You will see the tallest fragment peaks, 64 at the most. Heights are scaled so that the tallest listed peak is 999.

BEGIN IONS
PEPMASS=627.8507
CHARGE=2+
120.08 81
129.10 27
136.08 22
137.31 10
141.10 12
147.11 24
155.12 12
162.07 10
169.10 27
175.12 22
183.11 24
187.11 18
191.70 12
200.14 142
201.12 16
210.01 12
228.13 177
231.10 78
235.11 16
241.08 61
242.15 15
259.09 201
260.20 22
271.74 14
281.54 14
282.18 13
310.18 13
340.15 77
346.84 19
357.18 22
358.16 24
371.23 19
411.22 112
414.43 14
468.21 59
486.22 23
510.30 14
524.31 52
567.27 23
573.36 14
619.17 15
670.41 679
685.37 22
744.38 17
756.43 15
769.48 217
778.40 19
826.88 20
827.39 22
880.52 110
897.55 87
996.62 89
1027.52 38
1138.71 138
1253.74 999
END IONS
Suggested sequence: EEVQVPALELK
Assignment confidence: firm
Next best: none
Mods: none
Chemical formula: C56H95N13O19
Calculated monoisotopic mass: 1253.6867 Da
Matched intensity: 59%
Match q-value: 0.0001
From protein: Nesprin-1-like isoform X1 (LOC113497210, A0A7E5VVT2)
Taxon: Trichoplusia ni
Measured neutral mass: 1253.687 Da
Peak assignments:
670.41  y6
769.48  y7
259.09  b2
228.13  int VQ
200.14  int VQ-CO
411.22  int PALE
880.52  y8-NH3
996.62  y9
897.55  y8
231.10  a2
340.15  b3-H2O
241.08  b2-H2O
468.21  b4-H2O
524.31  int PALEL
169.10  int PA
129.10  y1-H2O
358.16  b3
147.11  y1
486.22  b4
567.27  b5-H2O
357.18  int EVQ
260.20  y2
371.23  y3-H2O
573.36  y5
282.18  int PAL
141.10  int PA-CO

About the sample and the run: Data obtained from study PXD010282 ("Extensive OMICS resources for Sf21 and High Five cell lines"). Organisms in this study: Spodoptera frugiperda and Trichoplusia ni. Conditions of this sample: strain: High Five; material: cells; extract: tryptic peptides, high pH reversed-phase prefractionated; method: MaxQuant Andromeda peak list, HCD FTMS. Enzymatic digestion was performed using trypsin. Charge deconvolution was applied to those fragments whose charge was readable.